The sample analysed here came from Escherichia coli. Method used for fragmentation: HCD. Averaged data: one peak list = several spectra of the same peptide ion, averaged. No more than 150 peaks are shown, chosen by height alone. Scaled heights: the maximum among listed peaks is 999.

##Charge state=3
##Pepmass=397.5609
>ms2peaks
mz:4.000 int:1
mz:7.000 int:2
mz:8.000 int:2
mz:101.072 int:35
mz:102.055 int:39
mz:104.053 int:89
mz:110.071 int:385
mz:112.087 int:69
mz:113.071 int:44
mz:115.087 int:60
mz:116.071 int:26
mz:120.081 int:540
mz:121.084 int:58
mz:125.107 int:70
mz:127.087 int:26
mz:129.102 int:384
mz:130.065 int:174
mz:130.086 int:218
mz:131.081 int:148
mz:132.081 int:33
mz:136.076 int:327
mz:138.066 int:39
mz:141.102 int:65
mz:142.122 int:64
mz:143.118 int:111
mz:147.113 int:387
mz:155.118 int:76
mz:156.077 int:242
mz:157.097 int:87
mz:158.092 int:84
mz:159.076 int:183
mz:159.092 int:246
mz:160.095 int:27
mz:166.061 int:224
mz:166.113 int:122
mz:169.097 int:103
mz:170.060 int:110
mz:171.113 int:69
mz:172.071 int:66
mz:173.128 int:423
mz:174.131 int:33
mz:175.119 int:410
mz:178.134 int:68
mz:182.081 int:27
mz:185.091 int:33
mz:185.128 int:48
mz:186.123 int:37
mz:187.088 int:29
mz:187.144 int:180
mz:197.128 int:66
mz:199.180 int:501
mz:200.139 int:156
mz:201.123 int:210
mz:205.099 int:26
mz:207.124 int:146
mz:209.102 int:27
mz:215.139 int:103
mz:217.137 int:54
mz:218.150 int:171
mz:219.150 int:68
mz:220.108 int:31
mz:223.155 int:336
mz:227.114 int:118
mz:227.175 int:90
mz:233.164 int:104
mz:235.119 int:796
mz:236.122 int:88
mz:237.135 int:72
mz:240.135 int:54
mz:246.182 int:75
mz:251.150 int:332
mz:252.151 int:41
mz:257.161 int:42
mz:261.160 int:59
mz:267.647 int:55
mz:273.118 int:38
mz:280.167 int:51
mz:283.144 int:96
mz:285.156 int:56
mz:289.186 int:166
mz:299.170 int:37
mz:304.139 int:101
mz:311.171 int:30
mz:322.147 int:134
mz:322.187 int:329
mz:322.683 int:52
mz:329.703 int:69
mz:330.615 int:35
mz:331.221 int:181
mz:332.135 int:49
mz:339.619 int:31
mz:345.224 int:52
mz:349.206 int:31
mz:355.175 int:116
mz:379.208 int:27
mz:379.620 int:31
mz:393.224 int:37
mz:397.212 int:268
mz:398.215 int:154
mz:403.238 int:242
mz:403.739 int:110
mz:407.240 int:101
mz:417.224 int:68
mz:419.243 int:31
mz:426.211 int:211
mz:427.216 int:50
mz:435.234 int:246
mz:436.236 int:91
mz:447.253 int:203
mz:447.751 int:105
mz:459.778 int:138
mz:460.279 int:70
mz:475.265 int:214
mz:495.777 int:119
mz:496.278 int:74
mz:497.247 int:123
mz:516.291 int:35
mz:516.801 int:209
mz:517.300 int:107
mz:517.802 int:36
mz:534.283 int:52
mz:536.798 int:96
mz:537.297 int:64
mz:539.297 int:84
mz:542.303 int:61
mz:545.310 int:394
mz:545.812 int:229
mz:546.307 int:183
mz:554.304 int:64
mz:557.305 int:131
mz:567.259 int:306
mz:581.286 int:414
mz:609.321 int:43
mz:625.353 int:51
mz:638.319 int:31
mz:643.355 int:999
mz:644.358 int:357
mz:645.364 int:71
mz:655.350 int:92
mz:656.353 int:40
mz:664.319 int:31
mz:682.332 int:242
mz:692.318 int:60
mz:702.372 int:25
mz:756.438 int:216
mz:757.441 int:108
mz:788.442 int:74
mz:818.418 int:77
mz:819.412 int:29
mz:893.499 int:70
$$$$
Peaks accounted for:
Imm-H 110.07
y1-H2O 129.10
y1-NH3 130.09
y1 147.11
Imm-W 159.09
Imm-W M+1 160.10
a2 173.13
a2 M+1 174.13
y2-H2O 200.14
b2 201.12
y2 218.15
b3-H2O 280.17
y3 289.19
SPH-H2O internal 304.14
SPH internal 322.15
PAW internal 355.18
a4 407.24
b4-H2O 417.22
HIPA internal 419.24
PAWA internal 426.21
PAWA internal M+1 427.22
b4 435.23
b4 M+1 436.24
y8 2+ 447.25
y8 2+ M+1 447.75
y4 475.27
y9 2+ 495.78
y9 2+ M+1 496.28
PAWAA internal 497.25
PHIPA internal 516.29
y10 2+ 539.30
y5 546.31
y6 643.36
y6 M+1 644.36
y6 M+2 645.36
PHIPAW internal 702.37
y7 756.44
y7 M+1 757.44
y8 893.50
Call: LSPHIPAWAAK
Chance of being right: 99%
Mods: none
Elemental formula: C57H87N15O13
Calculated mass: 1189.6608 Da
Intensity explained: 36%
Protein: Arsenical resistance operon repressor (arsR, P37309)